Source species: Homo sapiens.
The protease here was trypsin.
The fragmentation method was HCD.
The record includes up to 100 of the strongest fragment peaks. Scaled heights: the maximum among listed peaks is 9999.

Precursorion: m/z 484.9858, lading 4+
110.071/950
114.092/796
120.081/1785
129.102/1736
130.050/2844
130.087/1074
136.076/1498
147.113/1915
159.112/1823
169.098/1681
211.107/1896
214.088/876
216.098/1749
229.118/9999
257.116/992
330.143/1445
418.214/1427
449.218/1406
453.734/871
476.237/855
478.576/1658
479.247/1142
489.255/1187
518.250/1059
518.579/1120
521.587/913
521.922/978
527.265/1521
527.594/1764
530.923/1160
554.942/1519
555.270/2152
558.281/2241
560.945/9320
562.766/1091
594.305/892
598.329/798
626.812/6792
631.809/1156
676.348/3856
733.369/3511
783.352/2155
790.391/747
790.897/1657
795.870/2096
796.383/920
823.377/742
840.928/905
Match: [Acetyl]-DVTNNVHYENYRSRK
Posterior probability: 99%
Lower-ranked matches: nothing close
Modified residues: acetylation on the N-terminus
Formula: C82H125N27O28
Matched intensity: 60%
Bond coverage: 7 of 14
Protein match: Septin-7 (SEPTIN7, Q16181)
Organism: Homo sapiens
Fragment matches: immonium H = 110.071 | y1-H2O = 129.102 | a1 = 130.050 | y1-NH3 = 130.087 | immonium Y = 136.076 | y1 = 147.113 | internal-TN = 216.098 | a2 = 229.118 | b2 = 257.116 | internal-TNN = 330.143 | y9³⁺ = 418.214 | y11³⁺ = 489.255 | y12³⁺ = 527.265 | y8²⁺ = 558.281 | y13³⁺ = 560.945 | y9²⁺ = 626.812 | y10²⁺ = 676.348 | y11²⁺ = 733.369 | y12²⁺ = 790.391 | y13²⁺ = 840.928